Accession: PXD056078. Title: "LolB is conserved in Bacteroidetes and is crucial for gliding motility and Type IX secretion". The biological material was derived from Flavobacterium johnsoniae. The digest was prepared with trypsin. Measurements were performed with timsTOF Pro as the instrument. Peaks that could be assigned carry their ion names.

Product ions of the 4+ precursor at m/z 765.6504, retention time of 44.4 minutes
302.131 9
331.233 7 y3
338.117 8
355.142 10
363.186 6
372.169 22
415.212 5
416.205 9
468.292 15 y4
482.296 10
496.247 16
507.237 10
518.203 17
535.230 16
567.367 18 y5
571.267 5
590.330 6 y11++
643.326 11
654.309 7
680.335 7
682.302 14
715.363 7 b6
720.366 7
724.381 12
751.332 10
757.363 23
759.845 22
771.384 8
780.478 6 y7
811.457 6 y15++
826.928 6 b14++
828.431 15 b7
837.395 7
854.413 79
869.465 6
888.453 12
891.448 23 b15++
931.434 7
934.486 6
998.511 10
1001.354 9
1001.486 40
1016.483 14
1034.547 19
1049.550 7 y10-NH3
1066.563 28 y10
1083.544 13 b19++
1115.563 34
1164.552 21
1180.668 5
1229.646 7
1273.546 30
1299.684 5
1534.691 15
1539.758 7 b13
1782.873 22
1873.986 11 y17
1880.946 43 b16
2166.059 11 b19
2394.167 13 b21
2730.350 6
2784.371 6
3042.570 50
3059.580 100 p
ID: KTENIEILMNHDTLEVLGDNNVVHAIK
Reliability: 99%
Modified residues: none
Elemental formula: C132H219N37O44S
Precursor mass error: -1.1 ppm
Matched intensity: 34%
Bond coverage: 15 of 26
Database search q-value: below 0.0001
From protein: Thioredoxin reductase (SAMN05444388_103181, A0A1M5KRI0)
Protein positions: 197-223
Organism: Flavobacterium johnsoniae
Measured neutral mass: 3058.572 Da
Residues whose order the peaks leave open: K1-E6, L8-N10, H11-D12, G18-D19, A25-K27